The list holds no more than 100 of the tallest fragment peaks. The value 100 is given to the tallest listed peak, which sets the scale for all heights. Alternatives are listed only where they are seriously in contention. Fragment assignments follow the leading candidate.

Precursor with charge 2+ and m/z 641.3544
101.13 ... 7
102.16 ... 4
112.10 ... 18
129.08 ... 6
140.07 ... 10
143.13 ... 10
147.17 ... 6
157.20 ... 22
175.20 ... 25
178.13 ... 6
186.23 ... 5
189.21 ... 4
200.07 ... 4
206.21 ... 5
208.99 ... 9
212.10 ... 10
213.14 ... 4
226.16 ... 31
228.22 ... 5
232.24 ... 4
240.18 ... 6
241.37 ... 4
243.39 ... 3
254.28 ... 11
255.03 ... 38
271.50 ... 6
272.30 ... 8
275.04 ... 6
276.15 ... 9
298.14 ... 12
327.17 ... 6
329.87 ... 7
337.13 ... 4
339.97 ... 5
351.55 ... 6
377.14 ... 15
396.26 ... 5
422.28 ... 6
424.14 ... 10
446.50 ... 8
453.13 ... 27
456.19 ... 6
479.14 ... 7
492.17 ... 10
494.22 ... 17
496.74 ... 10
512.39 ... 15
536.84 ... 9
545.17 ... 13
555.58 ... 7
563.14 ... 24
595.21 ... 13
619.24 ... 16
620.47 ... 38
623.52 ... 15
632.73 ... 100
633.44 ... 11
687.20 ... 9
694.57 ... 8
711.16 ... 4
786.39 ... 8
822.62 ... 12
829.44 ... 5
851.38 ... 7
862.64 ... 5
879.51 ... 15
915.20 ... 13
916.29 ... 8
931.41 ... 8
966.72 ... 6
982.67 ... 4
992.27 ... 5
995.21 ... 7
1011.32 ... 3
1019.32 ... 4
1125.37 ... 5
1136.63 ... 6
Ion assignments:
175.20,y1 +R
272.30,y2 +P
687.20,y6
786.39,y7 +V
595.21,b5
694.57,b6 +V
822.62,b7 +Q
157.20,y1-18
129.08,a1
243.39,a2
982.67,a9
254.28,b2-17 or y2-18
632.73,p-18(2+)
Call: RNPQVVQTSPR
ID confidence: 0.99
Mods: none; Theoretical neutral mass: 1280.6949 Da; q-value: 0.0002; Neutral mass: 1280.694 Da

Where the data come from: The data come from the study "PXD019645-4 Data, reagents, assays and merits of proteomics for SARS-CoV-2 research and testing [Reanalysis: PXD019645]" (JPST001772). Proteolytic enzyme: trypsin. The mass spectrometer used for acquisition was Orbitrap Fusion Lumos. The fragment scans are low resolution (about ±0.5 m/z).